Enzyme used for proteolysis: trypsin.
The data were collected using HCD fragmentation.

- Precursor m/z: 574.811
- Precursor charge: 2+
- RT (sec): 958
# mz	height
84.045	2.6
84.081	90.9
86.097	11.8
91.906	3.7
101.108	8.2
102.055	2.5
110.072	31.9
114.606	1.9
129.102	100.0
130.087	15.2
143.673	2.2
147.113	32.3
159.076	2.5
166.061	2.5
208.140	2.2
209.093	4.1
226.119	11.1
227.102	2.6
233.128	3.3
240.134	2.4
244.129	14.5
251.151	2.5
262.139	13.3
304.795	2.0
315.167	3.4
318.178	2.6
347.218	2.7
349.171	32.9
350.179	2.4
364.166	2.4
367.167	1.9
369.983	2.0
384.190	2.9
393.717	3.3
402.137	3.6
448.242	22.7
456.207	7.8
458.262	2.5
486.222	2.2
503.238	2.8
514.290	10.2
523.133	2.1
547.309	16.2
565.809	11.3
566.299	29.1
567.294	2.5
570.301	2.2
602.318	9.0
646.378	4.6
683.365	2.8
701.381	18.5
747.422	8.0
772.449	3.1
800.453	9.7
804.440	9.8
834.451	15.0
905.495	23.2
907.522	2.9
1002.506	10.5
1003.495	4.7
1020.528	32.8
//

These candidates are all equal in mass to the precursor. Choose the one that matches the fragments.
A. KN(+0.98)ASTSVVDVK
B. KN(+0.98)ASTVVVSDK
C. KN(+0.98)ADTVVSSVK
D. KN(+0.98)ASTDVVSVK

B - KN(+0.98)ASTVVVSDK.

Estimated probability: 0.99
Peak annotations: 84.08 -> imm K-NH3 | 101.11 -> a1 | 129.10 -> y1-H2O | 130.09 -> y1-NH3 | 147.11 -> y1 | 159.08 -> internal AS | 226.12 -> b2-H2O | 227.10 -> b2-NH3 | 244.13 -> b2 | 262.14 -> y2 | 315.17 -> b3 | 349.17 -> y3 | 384.19 -> b4-H2O | 448.24 -> y4 | 486.22 -> b5-NH3 | 503.24 -> b5 | 547.31 -> y5 | 565.81 -> precursor-H2O 2+ | 566.30 -> precursor-NH3 2+ | 602.32 -> b6 | 646.38 -> y6 | 683.37 -> b7-H2O | 701.38 -> b7 | 747.42 -> y7 | 800.45 -> b8 | 834.45 -> y8 | 905.50 -> y9 | 1002.51 -> b10 | 1003.50 -> y10-NH3 | 1020.53 -> y10